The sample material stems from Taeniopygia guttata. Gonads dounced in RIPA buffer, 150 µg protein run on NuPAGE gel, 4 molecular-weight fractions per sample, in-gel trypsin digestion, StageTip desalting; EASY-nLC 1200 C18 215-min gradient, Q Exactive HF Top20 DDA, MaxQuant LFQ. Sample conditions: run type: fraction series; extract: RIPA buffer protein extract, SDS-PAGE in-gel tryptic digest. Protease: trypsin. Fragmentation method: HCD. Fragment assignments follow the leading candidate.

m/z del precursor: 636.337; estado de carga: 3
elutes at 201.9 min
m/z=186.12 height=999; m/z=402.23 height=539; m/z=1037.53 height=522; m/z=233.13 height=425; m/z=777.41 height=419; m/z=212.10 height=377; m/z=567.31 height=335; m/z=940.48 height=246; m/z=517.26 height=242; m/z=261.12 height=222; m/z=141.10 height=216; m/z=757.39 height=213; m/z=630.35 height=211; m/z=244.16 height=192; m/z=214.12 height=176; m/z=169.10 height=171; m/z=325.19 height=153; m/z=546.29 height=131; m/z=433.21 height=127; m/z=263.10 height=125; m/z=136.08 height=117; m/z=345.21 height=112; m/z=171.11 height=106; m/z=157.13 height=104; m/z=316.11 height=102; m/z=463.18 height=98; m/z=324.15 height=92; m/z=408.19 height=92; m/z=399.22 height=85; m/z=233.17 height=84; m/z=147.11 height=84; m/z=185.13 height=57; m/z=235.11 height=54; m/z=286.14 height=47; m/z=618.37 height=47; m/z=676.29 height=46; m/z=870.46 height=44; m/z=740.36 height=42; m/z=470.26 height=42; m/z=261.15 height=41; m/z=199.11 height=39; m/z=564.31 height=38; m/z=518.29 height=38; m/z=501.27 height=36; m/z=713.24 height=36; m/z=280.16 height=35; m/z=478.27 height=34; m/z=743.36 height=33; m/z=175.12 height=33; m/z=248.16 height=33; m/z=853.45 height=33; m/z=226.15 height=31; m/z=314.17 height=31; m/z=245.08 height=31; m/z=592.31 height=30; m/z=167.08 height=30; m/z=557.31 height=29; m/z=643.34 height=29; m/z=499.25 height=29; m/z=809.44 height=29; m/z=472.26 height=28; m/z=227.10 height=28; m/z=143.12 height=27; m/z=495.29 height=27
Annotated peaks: 402.23 is y4 | 1037.53 is y9 | 777.41 is y7 | 940.48 is y8 | 517.26 is y5 | 757.39 is b7 | 630.35 is y6 | 325.19 is internal-PNL | 546.29 is b5 | 433.21 is internal-GLDF | 136.08 is imm. Y | 345.21 is y3 | 171.11 is b2 | 408.19 is internal-PYF | 399.22 is b4 | 147.11 is y1 | 286.14 is internal-GLD | 870.46 is b8 | 740.36 is b7-NH3 | 248.16 is y2 | 853.45 is b8-NH3 | 643.34 is b6 | 499.25 is y5-H2O | 472.26 is internal-FPNL | 143.12 is a2
Best hit: LGLDFPNLPYFIDGPTK
P(correct): 99%
Also possible: none close
Molecular formula: C92H135N19O25 | Theoretical neutral mass: 1905.9877 Da | Share of listed intensity explained: 45% | Backbone bonds with an ion: 14 of 16 | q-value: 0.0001 | Protein: Glutathione S-transferase (LOC115490595, A0A674G974) | Measured neutral mass: 1905.989 Da | Order not fixed by the main ion series: L1-G2, L3-D4